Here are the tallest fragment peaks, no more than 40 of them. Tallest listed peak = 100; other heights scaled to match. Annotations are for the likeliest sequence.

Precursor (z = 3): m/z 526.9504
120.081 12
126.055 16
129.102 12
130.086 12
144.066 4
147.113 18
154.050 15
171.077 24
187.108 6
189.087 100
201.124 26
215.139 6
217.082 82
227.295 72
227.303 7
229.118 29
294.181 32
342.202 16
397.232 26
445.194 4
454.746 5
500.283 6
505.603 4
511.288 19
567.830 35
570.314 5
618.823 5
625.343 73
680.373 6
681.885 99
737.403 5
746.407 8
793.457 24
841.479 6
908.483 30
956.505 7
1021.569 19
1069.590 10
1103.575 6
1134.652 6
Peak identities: a2 (189.087); y11^2+ (681.885); b2 (217.082); y10^2+ (625.343); y9^2+ (567.830); y2 (294.181); y7 (908.483); int. ID (229.118); int. ID-CO (201.124); y6^2+ (397.232); y6 (793.457); y8 (1021.569); y8^2+ (511.288); y1 (147.113); int. IDL (342.202); imm F (120.081); y1-H2O (129.102); y1-NH3 (130.086); y12^2+ (746.407); y9 (1134.652); y5 (680.373); int. IRTE (500.283); y12-H2O^2+ (737.403); y7^2+ (454.746); b4 (445.194)
Candidates, best first: {"SEIDLLDIRTEFK": 0.99}
Elemental formula: C70H115N17O24 | Mass error: -0.5 ppm | Explained intensity: 78% | Bond coverage: 10 of 12 | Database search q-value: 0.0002 | Protein: Annexin A3 (ANXA3, P12429) | Location: 280-292 | Species: Homo sapiens | Order taken from the database: R9-E11

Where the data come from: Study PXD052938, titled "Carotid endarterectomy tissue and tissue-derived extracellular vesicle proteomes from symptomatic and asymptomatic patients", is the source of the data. organism=Homo sapiens. enzyme=trypsin. Acquired on Orbitrap Exploris 480 with HCD.